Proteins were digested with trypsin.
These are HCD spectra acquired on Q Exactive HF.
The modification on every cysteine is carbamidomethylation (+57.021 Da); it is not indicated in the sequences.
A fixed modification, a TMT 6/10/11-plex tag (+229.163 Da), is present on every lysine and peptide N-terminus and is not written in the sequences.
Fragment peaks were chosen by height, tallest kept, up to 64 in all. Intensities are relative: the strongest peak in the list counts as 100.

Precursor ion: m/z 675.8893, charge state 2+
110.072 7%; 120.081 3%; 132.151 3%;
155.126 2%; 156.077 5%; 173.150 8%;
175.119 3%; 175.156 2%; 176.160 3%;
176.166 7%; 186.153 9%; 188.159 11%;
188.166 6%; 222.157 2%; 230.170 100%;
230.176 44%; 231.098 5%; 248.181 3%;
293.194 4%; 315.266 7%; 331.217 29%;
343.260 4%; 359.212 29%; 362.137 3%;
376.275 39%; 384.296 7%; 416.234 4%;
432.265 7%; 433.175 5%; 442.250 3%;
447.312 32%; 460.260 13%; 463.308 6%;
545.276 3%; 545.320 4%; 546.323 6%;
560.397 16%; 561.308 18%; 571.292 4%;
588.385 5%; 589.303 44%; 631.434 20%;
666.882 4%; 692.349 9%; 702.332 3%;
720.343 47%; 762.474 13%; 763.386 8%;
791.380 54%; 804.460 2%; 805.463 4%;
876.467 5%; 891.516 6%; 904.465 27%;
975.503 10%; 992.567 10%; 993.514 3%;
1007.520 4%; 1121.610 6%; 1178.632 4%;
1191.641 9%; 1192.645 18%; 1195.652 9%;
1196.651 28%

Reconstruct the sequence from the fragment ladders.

Precursor m/z 675.8893 at 2+ works out to 1349.764 Da neutral mass.

y series | from C-terminus | start H2O + H+ (19.018):
y1 376.275: +357.257 = K(+229.16)
y2 447.312: +71.037 = A
y3 560.397: +113.085 = L/I
y4 631.434: +71.037 = A
y5 762.474: +131.040 = M
y6 891.516: +129.042 = E
y7 992.567: +101.051 = T
Interval from the last y ion to the full peptide (MH+): 358.20 = E with the terminal +229.16

With a proton (1.007) as the starting point, the b ladder from the N-terminus reads:
b1 359.212: +358.205 = E with the terminal +229.16
b2 460.260: +101.048 = T
b3 589.303: +129.043 = E
b4 720.343: +131.040 = M
b5 791.380: +71.037 = A
b6 904.465: +113.085 = L/I
b7 975.503: +71.038 = A
Gap from the last b ion to MH+ - H2O: 357.26 = K(+229.16)

The matched peptide is ETEMALAK, calculated mass 1349.763 Da. The masses do not tell L from I, so that choice is not read from the ladders.

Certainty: confident
Interpreted peaks:
ion	m/z
intact tag	230.170
int TE	231.098
a1	331.217
b1	359.212
int TEM	362.137
y1	376.275
a2	432.265
int TEMA	433.175
b2-H2O	442.250
y2	447.312
b2	460.260
y3	560.397
a3	561.308
b3-H2O	571.292
b3	589.303
y4	631.434
precursor-H2O++	666.882
a4	692.349
b4-H2O	702.332
b4	720.343
y5	762.474
a5	763.386
b5	791.380
a6	876.467
y6	891.516
b6	904.465
b7	975.503
y7	992.567